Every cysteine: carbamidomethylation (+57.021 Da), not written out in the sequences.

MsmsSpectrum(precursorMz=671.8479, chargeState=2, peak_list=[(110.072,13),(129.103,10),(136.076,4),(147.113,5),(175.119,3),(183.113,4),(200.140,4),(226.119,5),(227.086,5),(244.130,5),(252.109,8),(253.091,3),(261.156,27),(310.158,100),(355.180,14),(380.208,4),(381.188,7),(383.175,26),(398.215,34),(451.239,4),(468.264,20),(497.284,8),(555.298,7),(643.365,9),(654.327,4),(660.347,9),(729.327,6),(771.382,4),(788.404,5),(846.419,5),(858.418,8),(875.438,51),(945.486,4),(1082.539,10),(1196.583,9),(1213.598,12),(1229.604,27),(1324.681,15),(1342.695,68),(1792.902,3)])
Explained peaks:
ion	m/z
y1	147.113
y2	261.156
y3	398.215
y4	497.284
y5	660.347
y6	788.404
y7	875.438
y8	1229.604
b2	468.264
b3	555.298
b5	846.419
b6	945.486
b7	1082.539
b8	1196.583
y1-H2O	129.103
y2-NH3	244.130
y3-H2O	380.208
y3-NH3	381.188
y6-NH3	771.382
y7-NH3	858.418
b2-NH3	451.239
precursor	1342.695
HN internal	252.109
immonium H	110.072
immonium Y	136.076
Match: LK[Biotin]SQYVHNK
Reliability: probable, 90%
Also possible: none in contention
Molecular formula: C60H95N17O16S
Monoisotopic mass: 1341.6863 Da
Matched intensity: 63%
Backbone bonds with an ion: 8 of 8
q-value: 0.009
Taxon: Sordaria macrospora
Precursor neutral mass: 1341.681 Da
Order not shown by the fragments: none

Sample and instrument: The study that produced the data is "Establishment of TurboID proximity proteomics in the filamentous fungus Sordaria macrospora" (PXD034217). Source organism: Sordaria macrospora. The study establishes TurboID-based proximity labeling (BioID) in the filamentous fungus Sordaria macrospora, using the STRIPAK complex interactor SCI1 as bait. Four biological replicates of a deletion strain complemented with SCI1-TurboID and four of a control strain expressing free TurboID were biotin-boosted, and biotinylated proteins were affinity-enriched and quantified label-free. Digest: trypsin. The instrument used was Q Exactive HF. Fragment peaks have been charge-reduced to 1+ wherever their charge could be determined.